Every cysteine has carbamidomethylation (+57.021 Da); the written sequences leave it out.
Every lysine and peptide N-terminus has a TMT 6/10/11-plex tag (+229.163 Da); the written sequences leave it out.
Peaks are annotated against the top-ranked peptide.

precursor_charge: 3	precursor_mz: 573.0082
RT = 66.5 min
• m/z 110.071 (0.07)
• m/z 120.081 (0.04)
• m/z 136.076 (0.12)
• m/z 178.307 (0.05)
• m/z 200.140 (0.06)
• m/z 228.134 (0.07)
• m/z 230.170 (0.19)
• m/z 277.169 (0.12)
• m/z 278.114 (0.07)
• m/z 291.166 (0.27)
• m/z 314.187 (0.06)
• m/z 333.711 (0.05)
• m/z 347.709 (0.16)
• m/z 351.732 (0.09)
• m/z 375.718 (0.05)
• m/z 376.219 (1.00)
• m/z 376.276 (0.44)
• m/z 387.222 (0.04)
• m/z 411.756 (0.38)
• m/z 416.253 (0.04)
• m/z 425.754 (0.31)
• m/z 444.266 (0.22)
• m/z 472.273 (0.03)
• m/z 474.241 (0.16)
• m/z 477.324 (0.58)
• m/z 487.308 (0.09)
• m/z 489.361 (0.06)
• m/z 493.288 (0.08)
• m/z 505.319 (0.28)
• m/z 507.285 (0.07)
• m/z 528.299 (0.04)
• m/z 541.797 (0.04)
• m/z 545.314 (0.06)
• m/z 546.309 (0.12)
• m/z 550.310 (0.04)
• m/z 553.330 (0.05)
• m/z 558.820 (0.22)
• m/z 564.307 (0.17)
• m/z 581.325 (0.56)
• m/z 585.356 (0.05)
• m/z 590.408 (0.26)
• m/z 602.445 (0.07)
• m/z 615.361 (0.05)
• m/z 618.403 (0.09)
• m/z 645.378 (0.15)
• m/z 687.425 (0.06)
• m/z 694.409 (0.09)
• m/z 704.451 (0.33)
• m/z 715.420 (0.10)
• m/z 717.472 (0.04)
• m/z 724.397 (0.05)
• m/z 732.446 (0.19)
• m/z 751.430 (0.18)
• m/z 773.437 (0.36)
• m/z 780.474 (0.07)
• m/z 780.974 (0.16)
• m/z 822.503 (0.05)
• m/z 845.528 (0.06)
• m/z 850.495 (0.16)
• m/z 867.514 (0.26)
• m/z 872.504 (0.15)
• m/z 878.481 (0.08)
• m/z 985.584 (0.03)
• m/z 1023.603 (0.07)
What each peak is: 376.276 = y1, 477.324 = y2, 590.408 = y3, 704.451 = y4, 867.514 = y5, 1023.603 = y7, 444.266 = b2, 581.325 = b3, 291.166 = b3(2+), 694.409 = b4, 347.709 = b4(2+), 751.430 = b5, 376.219 = b5(2+), 850.495 = b6, 425.754 = b6(2+), 507.285 = b7(2+), 564.307 = b8(2+), 687.425 = y4-17, 553.330 = a3, 822.503 = a6, 200.140 = int NL-28, 228.134 = int NL, 278.114 = int YN, 110.071 = immonium H, 136.076 = immonium Y, 230.170 = whole tag
Top hit: VDHLGVYNLTK
Confidence: confident, 99%
Other candidates: none
Modifications: only the fixed ones
Mass error: +3.0 ppm
Share of listed intensity explained: 61%
Cleavages seen: 9 of 10
Likely also present: QSTVQVLNIEK (3+), giving 505.319 = y2, 546.309 = b3, 618.403 = y3, 645.378 = b4, 732.446 = y4, 773.437 = b5, 845.528 = y5, 872.504 = b6, 985.584 = b7

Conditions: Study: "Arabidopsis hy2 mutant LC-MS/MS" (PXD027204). Sample: Arabidopsis thaliana. Sample conditions: strain: Col-4; material: seedlings; genotype: wild type; medium: half-strength Murashige and Skoog, 1% sucrose, agar; fraction: 5. For digestion, trypsin was used. Fragmentation by HCD; spectra measured on Orbitrap Fusion Lumos.